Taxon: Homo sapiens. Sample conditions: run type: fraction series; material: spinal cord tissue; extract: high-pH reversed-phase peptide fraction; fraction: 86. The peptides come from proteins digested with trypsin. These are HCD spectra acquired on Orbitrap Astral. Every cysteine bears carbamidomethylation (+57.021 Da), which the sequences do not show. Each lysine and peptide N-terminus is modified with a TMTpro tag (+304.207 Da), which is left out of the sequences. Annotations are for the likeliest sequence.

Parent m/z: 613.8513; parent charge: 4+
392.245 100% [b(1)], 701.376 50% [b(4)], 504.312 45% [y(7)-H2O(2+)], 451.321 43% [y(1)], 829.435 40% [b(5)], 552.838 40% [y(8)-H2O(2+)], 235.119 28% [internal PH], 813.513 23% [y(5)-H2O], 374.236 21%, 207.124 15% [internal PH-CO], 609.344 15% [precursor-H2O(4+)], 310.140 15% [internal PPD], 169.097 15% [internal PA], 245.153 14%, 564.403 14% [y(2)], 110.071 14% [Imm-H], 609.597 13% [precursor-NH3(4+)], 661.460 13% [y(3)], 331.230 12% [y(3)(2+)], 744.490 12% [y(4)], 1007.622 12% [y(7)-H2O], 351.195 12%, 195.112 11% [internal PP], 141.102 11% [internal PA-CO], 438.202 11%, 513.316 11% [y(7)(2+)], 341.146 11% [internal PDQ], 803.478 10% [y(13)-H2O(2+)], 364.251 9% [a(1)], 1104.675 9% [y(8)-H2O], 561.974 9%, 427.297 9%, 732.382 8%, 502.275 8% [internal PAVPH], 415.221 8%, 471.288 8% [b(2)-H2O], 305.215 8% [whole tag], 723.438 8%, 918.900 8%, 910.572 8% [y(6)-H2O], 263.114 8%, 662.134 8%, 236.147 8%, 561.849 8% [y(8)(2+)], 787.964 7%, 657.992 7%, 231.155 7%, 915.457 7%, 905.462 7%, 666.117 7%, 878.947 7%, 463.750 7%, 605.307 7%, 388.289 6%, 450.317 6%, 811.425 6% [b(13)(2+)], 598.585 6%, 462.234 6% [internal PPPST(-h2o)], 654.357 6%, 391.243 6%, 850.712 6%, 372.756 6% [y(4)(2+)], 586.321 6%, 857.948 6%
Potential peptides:
* SPPDQPAVPHPPPST(-h2o)PIK, moderate
* SPPDQPAVPHPPPS(-h2o)TPIK, very low
Protein: Alpha-adducin (ADD1, P35611); Protein positions: 600-617; Species: Homo sapiens; Precursor neutral mass: 2451.376 Da